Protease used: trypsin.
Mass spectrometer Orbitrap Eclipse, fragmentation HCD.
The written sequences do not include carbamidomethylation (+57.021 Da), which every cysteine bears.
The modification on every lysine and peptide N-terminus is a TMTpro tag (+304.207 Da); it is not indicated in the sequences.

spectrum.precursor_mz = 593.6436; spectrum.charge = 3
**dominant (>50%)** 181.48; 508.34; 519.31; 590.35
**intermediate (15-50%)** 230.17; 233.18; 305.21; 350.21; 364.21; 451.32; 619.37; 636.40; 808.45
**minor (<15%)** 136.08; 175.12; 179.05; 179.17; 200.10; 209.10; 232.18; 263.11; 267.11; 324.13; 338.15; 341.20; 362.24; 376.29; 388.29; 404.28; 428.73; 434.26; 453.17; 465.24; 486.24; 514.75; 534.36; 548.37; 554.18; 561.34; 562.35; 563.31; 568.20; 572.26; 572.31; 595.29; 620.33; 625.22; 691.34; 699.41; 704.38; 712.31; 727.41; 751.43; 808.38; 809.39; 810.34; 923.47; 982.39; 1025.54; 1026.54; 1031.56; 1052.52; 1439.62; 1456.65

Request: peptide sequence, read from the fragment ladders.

For the precursor at m/z 593.6436 in charge state 3+, the neutral mass is 1777.909 Da.

y ions in order from the C-terminus, measured from water plus a proton (19.018):
y1 451.32: +432.30 = K(+304.21)
y2 508.34: +57.02 = G
y3 636.40: +128.06 = Q
y4 751.43: +115.03 = D
y5 808.45: +57.02 = G
y6 923.47: +115.02 = a gap consistent with D
y7 1052.52: +129.05 = E
From the last y ion to the intact peptide (MH+): 726.40 = a stretch that the mass alone does not identify

Reading the b ions from the N-terminus, with a proton (1.007) as the start:
b1 404.28: +403.27 = V with the terminal +304.21
b2 519.31: +115.03 = D
b3 590.35: +71.04 = A
b4 727.41: +137.06 = H

Putting the steps together: VDAHE<115.02>GDQGK. This is not a full sequence.

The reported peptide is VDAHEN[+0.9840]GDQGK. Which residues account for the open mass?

N[+0.9840] accounts for the 115.02 gap (calc. 115.027).
Its calculated mass is 1777.909 Da, and the precursor gives 1777.909.

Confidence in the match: very strong
Matched peaks: {"b3": 590.35, "b2": 519.31, "y2": 508.34, "y1": 451.32, "tag ion": 305.21, "b4 2+": 364.21, "y3-NH3": 619.37, "y3": 636.40, "y5": 808.45, "a3": 562.35, "b1": 404.28, "b8 2+": 572.26, "a4": 699.41, "b5 2+": 428.73, "internal AH": 209.10, "y6": 923.47, "b6 2+": 486.24, "b4": 727.41, "internal DAHE": 453.17, "a1": 376.29, "y7": 1052.52, "internal DAH": 324.13, "y4": 751.43, "internal HE": 267.11, "y8 2+": 595.29, "internal AHE": 338.15, "b7 2+": 514.75}